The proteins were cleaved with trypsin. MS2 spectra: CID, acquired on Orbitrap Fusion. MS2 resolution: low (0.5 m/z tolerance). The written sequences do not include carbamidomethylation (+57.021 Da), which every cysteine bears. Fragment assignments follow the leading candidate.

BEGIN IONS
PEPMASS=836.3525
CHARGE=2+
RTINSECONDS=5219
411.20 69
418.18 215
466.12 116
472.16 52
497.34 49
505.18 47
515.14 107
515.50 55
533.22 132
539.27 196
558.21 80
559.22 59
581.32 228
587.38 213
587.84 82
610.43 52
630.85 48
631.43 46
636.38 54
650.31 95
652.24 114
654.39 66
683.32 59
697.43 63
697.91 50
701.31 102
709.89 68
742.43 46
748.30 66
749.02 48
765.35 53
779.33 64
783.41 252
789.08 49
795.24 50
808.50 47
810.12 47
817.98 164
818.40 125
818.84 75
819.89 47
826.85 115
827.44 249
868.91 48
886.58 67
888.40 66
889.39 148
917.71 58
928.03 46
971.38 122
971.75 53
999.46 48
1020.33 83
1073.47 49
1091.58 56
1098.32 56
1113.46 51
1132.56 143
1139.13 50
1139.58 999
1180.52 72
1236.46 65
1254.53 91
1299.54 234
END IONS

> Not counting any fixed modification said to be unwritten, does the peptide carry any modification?
The answer is no.

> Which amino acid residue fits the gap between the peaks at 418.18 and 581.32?
Measured gap 163.14 versus residue mass 163.06: a match to tyrosine (Y).

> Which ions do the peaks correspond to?
y3 = 418.18 | a5 = 505.18 | b5-18 = 515.14 | b5 = 533.22 | y4 = 581.32 | y11(2+) = 650.31 | y5 = 652.24 | b7-18 = 683.32 | b7 = 701.31 | y6 = 783.41 | precursor-18(2+) = 827.44 | b9 = 889.39 | y8 = 971.38 | b10 = 1020.33 | b11-18 = 1073.47 | b11 = 1091.58 | y10 = 1139.58 | b12-18 = 1236.46 | b12 = 1254.53 | y11 = 1299.54

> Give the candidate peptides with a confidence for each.
AATECPAGMMAYGWR (99%)